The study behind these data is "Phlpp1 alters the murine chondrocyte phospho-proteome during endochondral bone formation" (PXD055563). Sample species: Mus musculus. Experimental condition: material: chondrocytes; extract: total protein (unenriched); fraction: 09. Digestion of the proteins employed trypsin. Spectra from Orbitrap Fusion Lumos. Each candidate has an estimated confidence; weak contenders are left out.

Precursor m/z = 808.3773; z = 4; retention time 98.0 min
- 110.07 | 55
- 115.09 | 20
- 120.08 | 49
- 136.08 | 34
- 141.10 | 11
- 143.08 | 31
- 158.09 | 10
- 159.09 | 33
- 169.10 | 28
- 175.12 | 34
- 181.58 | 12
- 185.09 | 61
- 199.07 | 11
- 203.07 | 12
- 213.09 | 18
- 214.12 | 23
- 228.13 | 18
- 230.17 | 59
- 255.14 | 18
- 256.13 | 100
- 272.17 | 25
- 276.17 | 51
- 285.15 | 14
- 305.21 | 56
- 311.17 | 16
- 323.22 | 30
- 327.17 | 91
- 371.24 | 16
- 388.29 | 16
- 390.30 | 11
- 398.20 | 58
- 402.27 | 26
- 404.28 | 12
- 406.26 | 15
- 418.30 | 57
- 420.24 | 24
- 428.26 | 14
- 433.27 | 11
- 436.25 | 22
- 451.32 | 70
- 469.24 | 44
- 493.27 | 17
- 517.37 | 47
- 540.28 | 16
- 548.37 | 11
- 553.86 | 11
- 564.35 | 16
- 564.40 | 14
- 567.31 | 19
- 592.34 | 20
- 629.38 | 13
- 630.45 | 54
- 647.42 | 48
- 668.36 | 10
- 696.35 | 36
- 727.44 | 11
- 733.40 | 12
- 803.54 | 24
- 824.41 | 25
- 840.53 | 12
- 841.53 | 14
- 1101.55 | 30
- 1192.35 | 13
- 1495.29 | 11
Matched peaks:
- b3, 256.13
- b4, 327.17
- y1, 451.32
- b2, 185.09
- b5, 398.20
- tag ion, 305.21
- imm. F, 120.08
- b6, 469.24
- imm. W, 159.09
- y4++, 402.27
- y4, 803.54
- internal-AAA, 214.12
- a3, 228.13
- b7, 540.28
- internal-AAAA, 285.15
Candidates:
* (ac)-AAAAAAAAAAGDSDSWDADTFSM(ox)EDPVRK(tmtpro) [0.90]
Molecular formula: C130[13C]7H209N35[15N]2O51S
Precursor mass error: +0.2 ppm
Bond coverage: 8 of 28
Neutral mass: 3229.480 Da
Order not shown by the fragments: A1-A2, A8-D25, P26-R28